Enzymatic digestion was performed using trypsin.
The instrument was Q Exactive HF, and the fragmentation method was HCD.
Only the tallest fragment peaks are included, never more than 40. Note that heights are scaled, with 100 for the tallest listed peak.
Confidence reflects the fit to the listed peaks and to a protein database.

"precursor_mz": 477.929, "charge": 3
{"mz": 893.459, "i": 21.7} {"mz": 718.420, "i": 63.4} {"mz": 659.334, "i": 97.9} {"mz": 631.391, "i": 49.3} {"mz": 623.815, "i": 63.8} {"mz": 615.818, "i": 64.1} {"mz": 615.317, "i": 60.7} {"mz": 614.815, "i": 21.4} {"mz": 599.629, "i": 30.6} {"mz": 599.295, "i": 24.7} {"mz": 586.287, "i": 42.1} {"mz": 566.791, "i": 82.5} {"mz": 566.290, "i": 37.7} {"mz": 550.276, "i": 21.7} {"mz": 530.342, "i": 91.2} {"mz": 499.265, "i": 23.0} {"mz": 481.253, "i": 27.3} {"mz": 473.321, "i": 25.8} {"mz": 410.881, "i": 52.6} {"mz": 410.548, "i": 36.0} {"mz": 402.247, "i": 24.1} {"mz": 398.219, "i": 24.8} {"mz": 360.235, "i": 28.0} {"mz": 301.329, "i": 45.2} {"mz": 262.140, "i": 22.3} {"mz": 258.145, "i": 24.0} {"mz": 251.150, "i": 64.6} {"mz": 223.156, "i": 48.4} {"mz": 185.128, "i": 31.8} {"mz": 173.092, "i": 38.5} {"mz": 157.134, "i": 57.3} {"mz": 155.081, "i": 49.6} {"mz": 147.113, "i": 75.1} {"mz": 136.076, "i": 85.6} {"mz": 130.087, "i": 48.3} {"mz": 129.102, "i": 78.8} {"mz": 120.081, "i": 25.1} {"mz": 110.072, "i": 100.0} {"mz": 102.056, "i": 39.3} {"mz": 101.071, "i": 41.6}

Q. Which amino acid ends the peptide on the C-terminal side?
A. K, lysine.

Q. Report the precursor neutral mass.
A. 1430.765 Da, i.e. (m/z − 1.00728) × 3.

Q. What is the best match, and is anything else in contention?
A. HLFTSQSTGIGRK [secure]

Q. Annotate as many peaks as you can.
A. 110.072 (imm(H)); 530.342 (y5); 129.102 (y1-H2O); 147.113 (y1); 251.150 (b2); 718.420 (y7); 631.391 (y6); 223.156 (a2); 130.087 (y1-NH3); 101.071 (imm(Q)); 360.235 (y3); 481.253 (b4-H2O); 473.321 (y4); 120.081 (imm(F)); 398.219 (b3); 499.265 (b4)

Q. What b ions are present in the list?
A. b2, b3 and b4.